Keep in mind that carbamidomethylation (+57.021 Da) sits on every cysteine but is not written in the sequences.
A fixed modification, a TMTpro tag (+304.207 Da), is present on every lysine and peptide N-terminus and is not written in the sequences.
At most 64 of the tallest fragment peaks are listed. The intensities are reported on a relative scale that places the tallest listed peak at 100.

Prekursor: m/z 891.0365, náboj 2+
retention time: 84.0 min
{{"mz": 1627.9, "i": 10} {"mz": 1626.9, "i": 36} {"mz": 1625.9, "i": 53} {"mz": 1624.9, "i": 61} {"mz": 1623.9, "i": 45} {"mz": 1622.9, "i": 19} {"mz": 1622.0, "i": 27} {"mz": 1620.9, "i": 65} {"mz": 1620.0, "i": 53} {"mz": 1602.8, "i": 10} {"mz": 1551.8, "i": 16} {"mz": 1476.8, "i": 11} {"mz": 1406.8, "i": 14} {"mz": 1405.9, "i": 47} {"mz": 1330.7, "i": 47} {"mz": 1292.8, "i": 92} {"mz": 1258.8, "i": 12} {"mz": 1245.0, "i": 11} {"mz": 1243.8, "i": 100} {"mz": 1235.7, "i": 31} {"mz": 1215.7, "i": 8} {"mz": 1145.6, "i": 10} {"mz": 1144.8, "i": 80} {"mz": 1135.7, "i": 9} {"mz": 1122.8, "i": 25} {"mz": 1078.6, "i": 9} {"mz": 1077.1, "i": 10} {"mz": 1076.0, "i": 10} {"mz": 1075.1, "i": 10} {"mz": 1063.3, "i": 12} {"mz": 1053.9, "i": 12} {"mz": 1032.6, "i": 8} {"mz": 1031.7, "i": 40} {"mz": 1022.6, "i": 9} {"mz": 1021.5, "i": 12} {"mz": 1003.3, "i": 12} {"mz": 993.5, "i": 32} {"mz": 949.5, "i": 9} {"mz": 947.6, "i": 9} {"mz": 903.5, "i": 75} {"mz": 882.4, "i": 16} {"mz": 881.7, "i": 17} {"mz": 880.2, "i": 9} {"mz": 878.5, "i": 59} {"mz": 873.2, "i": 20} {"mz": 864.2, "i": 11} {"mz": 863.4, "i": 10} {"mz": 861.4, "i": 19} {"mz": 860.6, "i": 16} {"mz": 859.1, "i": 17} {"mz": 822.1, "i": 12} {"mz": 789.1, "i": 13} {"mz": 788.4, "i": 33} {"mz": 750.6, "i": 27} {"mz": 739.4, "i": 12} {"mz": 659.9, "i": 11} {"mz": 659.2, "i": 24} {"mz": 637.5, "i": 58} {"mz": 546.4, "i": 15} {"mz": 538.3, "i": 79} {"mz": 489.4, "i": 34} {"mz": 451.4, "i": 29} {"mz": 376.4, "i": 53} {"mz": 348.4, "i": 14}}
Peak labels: 451.4 y1, 538.3 y2, 637.5 y3, 750.6 y4, 878.5 y5, 993.5 y6, 1122.8 y7, 1235.7 y8, 1292.8 y9, 1405.9 y10, 376.4 b1, 489.4 b2, 546.4 b3, 659.2 b4, 788.4 b5, 903.5 b6, 1031.7 b7, 1144.8 b8, 1243.8 b9, 1330.7 b10, 860.6 y5-H2O, 348.4 a1, 882.4 parent-H2O^2, 1032.6 b7 iso1, 1145.6 b8 iso1, 1245.0 b9 iso1, 1406.8 y10 iso1
Candidate peptides:
1. AIGLEDQIVSK (99%)
PTMs: only the fixed ones | Formula: C67[13C]14H139N15[15N]4O24 | Calculated mass: 1780.0591 Da | Mass error: -0.4 ppm | Bond coverage: 10 of 10 | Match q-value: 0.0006 | From protein: Kynurenine 3-monooxygenase (Kmo, Q91WN4) | Location: 68-78 | Taxon: Mus musculus | Precursor neutral mass: 1780.058 Da | Residues the ladder does not order: none

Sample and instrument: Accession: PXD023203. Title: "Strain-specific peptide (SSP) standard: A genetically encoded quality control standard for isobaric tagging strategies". The sample was prepared from Mus musculus. Recorded for this sample: material: liver; mixed channels: liver from 8 mouse strains (129S1/SvImJ, A/J, C57BL/6J, CAST/EiJ, NOD/ShiLtJ, NZO/HlLtJ, PWK/PhJ, WSB/EiJ). Cleaved with trypsin. Recorded with CID fragmentation (instrument: Orbitrap Eclipse). Low-resolution MS/MS; allow 0.5 m/z on fragment masses.